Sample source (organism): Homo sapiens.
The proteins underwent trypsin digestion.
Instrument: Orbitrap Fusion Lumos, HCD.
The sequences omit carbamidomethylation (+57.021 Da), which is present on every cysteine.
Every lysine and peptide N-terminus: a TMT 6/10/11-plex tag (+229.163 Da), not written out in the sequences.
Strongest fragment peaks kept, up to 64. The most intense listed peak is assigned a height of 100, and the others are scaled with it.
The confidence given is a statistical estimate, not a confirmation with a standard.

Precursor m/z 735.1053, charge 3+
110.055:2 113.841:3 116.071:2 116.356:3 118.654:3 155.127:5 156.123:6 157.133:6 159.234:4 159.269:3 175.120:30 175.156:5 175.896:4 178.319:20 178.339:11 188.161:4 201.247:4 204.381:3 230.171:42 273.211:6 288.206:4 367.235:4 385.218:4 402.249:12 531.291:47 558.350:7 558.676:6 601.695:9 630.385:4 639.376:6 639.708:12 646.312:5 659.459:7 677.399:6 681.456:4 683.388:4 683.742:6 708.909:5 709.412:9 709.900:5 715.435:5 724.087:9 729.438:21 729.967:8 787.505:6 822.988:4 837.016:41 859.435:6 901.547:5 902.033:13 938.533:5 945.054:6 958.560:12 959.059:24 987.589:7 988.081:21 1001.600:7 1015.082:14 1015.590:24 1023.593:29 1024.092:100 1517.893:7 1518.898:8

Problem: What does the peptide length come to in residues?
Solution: Peptide length = 13 residues.

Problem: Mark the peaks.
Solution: 175.120 y1 +R, 288.206 y2 +I, 402.249 y3 +N, 531.291 y4 +E, 646.312 y5 +D, 859.435 y7 +NV, 708.909 y10++ +SLK, 787.505 b3 +AKE, 729.967 b7++, 837.016 b9++ +VD, 901.547 b10++ +E, 958.560 b11++ +N, 1015.082 b12++ +I, 385.218 y3-NH3, 273.211 a1, 729.438 p-NH3+++, 230.171 whole tag, 959.059 b11++ M+1, 1015.590 b12++ M+1

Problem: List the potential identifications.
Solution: AKESLKNVDENIR
How sure: 0.99